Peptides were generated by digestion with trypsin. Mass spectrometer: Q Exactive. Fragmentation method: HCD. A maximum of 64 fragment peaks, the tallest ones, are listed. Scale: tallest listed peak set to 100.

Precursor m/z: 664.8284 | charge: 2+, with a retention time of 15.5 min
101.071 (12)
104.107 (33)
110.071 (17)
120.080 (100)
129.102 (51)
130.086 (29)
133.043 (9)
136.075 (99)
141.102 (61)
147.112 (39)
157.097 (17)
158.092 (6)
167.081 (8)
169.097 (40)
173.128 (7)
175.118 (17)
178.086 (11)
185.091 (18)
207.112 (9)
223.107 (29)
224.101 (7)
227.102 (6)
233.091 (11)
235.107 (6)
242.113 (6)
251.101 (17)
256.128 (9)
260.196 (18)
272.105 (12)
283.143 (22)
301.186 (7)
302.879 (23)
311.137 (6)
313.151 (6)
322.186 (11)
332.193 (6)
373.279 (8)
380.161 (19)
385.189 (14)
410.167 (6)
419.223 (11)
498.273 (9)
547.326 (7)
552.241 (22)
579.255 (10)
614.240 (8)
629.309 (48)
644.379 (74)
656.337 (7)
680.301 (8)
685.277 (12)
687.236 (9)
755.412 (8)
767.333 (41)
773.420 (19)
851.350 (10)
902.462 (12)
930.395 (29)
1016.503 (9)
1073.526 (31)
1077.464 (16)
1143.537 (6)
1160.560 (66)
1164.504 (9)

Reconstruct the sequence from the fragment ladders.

The precursor is at m/z 664.8284, its charge is 2+, and its neutral mass is 1327.642 Da.

The y series goes from the C-terminus, and its starting value is water plus a proton (19.018):
y1 147.112: +128.094 = K
y2 260.196: +113.084 = L/I
y3 373.279: +113.083 = L/I
y? 547.326: +174.047 = possibly S + S
y? 644.379: +97.053 = P
y? 773.420: +129.041 = E
y? 902.462: +129.042 = E
y? 1016.503: +114.041 = N
y? 1073.526: +57.023 = G
y? 1160.560: +87.034 = S
What remains between the final y ion and the whole peptide (MH+)? 168.09 = a gap consistent with A + P

The b ladder begins at 1.007 (a proton) and is read from the N-terminus:
b2 169.097: +168.090 = a gap consistent with A + P
b3 256.128: +87.031 = S
b4 313.151: +57.023 = G
b? 685.277: +372.126 = an open gap

These singly charged ions give only part of the sequence: {168.090}SGNEEP{174.047}LLK. Leu and Ile weigh the same, so both are written L.

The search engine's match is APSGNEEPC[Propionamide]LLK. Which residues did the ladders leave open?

The gap of 168.090 is AP, calculated 168.090.
The gap of 174.047 is C[Propionamide], calculated 174.046.
Peptide mass: 1327.644 Da (calculated).

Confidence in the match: 90%
Peak assignments: y1-H2O 129.102, y1-NH3 130.086, a2 141.102, y1 147.112, b2 169.097, int. PSG-H2O 224.101, int. PSG 242.113, b3 256.128, y2 260.196, b4 313.151, y3 373.279, int. PC[Propionamide]L 385.189, b5-NH3 410.167, int. PC[Propionamide]LL 498.273, y4 547.326, int. PSGNEE 614.240, y11++ 629.309, y5 644.379, b7 685.277, y6-H2O 755.412, y6 773.420, y7 902.462, y8 1016.503, y9 1073.526, y10-NH3 1143.537, y10 1160.560